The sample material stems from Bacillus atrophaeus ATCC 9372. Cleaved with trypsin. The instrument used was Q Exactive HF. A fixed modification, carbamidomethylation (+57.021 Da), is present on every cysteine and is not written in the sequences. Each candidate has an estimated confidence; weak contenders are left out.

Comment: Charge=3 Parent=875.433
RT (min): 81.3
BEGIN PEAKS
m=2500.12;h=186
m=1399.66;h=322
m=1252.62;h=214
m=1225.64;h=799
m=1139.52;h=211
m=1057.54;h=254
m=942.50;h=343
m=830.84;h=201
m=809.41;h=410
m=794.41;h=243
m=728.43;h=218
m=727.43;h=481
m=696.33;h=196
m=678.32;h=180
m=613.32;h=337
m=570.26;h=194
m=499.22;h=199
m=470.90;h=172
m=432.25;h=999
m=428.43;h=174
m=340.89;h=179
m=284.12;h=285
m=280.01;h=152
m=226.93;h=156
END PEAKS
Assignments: 432.25 -> y4+, 1225.64 -> y13+, 727.43 -> y7+, 809.41 -> b7+, 613.32 -> y13++, 1399.66 -> b12+, 284.12 -> internal PAD, 1057.54 -> y11+, 1252.62 -> b11+, 1139.52 -> b10+, 499.22 -> internal PADSGA, 696.33 -> b6+, 678.32 -> b6-H2O+
Match: EQHTSIISQDLM[+15.9949]PADSGAPVVPSTK, probability 90%
PTMs: oxidation on M12
Formula: C111H182N30O41S
Backbone bonds with an ion: 8 of 24
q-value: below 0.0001
From protein: Dihydroxyacetone/glyceraldehyde kinase (BATR1942_05715, A0ABM5LWF2)
Residues the ladder does not order: E1-I6, S8-D10, P13-A14, D15-A18, P19-V21, P22-K25